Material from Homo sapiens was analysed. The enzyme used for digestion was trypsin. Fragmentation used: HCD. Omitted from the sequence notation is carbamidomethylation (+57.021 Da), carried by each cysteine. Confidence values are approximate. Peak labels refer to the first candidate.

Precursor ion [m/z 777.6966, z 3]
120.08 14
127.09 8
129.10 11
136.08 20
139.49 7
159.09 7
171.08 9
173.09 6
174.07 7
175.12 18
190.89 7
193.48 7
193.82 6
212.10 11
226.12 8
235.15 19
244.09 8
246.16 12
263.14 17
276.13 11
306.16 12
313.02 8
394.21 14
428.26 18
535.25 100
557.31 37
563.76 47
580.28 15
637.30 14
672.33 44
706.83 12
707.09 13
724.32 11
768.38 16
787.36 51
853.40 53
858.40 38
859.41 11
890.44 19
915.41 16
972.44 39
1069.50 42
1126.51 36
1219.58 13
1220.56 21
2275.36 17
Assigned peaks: 175.12 y1; 428.26 y4; 557.31 y5; 672.33 y6; 787.36 y7; 858.40 y8; 915.41 y9; 972.44 y10; 1069.50 y11; 535.25 y11++; 1126.51 y12; 563.76 y12++; 853.40 y19++; 263.14 b2; 235.15 a2; 212.10 int GPG; 226.12 int PGA; 244.09 int GEG; 276.13 int FQ; 394.21 int PPGAA; 120.08 immonium F; 136.08 immonium Y
Potential peptides:
* VYFQSPPGAAGEGPGGADDEGPVR as its M+1 isotope, 0.90
Formula: C101H148N28O36
Monoisotopic mass: 2329.0611 Da
Share of listed intensity explained: 71%
Source protein: Protein phosphatase 1 regulatory subunit 14B (PPP1R14B, Q96C90)
Neutral mass: 2330.068 Da (M+1 peak)